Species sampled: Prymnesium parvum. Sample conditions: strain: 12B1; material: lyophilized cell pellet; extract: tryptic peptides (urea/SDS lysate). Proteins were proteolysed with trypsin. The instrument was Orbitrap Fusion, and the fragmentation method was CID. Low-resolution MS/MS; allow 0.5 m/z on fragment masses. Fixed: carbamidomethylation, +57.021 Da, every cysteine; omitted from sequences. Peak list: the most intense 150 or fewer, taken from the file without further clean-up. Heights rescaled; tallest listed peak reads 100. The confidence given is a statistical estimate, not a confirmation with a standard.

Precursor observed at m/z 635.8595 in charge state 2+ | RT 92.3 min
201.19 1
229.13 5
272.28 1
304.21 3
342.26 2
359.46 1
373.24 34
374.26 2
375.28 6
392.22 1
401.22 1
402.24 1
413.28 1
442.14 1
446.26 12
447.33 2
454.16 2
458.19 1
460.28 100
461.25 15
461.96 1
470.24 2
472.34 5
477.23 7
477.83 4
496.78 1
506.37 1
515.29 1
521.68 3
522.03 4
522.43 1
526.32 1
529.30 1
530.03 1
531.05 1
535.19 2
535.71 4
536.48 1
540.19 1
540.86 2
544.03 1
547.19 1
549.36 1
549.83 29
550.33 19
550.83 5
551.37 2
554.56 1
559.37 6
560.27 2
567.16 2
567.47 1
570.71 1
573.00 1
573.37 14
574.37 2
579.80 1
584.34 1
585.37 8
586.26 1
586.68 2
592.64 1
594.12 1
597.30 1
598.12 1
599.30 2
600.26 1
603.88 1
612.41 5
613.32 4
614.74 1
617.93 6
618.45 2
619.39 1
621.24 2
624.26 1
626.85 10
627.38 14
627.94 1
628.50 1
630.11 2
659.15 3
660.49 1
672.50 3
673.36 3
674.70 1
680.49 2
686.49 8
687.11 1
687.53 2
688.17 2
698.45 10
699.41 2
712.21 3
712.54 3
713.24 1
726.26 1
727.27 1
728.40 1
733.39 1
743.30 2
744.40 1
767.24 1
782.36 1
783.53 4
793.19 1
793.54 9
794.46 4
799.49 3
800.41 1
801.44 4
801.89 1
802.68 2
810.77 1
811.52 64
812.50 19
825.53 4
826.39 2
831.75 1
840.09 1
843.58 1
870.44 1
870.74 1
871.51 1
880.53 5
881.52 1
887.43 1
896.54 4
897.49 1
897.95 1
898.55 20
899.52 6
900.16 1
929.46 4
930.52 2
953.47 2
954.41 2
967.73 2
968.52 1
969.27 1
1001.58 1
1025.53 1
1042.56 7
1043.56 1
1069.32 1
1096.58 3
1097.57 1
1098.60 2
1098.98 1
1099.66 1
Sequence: ATPMALILSPTR (very strong, 99%)
Mods: none
Explained intensity: 59%
Backbone bonds with an ion: 7 of 11
Protein match: RNA helicase (AB1Y20_015818, A0AB34JYU7)
Precursor neutral mass: 1269.704 Da
Order taken from the database: A1-T2, P3-A5, P10-T11
Interpreted peaks: 373.24 -> y3, 374.26 -> y3 isotope, 460.28 -> y4, 461.25 -> y4 isotope, 472.34 -> b5, 549.83 -> y10^2, 573.37 -> y5, 574.37 -> y5 isotope, 585.37 -> b6, 586.26 -> b6 isotope, 626.85 -> precursor-H2O^2, 686.49 -> y6, 698.45 -> b7, 699.41 -> b7 isotope, 783.53 -> a8, 793.54 -> b8-H2O, 794.46 -> b8-H2O isotope, 799.49 -> y7, 800.41 -> y7 isotope, 811.52 -> b8, 812.50 -> b8 isotope, 880.53 -> b9-H2O, 881.52 -> b9-H2O isotope, 898.55 -> b9, 899.52 -> b9 isotope, 1096.58 -> b11, 1097.57 -> b11 isotope, 1098.60 -> y10